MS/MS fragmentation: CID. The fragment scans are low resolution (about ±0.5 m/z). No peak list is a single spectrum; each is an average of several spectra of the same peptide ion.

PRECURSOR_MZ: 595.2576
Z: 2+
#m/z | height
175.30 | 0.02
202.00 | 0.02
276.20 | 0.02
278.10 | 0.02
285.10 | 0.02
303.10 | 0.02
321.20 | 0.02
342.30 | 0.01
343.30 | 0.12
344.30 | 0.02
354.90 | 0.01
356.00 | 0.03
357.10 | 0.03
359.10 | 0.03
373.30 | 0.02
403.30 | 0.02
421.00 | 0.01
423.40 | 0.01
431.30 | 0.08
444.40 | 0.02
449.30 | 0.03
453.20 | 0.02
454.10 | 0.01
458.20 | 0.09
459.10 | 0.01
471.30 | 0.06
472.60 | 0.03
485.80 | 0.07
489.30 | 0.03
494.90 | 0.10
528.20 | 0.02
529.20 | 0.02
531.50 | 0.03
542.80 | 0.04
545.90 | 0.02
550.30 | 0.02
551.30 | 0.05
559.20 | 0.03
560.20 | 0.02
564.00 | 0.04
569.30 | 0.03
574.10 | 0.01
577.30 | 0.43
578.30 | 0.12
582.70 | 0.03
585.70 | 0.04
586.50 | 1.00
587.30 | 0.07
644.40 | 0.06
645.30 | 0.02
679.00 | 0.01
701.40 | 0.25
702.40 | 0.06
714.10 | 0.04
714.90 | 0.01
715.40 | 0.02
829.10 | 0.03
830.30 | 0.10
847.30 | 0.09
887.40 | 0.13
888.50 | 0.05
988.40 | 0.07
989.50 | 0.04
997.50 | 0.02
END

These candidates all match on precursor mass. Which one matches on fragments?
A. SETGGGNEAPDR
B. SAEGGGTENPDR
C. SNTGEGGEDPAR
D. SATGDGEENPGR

Answer: C
Matching b and y ions: 6 for A, 5 for B, 17 for C and 4 for D.

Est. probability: 99%
Peaks accounted for: b2 (202.00); b3 (303.10); y3 (343.30); y4 (458.20); y4 13C (459.10); b5-18 (471.30); b5 (489.30); y10^2+ (494.90); y5-18 (569.30); prec-18^2+ (586.50); y5 (587.30); y6 (644.40); y6 13C (645.30); y7 (701.40); y7 13C (702.40); b8-17 (715.40); y8 or b9-17 (830.30); b9 (847.30); y9 (887.40); y9 13C (888.50); y10 (988.40); y10 13C (989.50)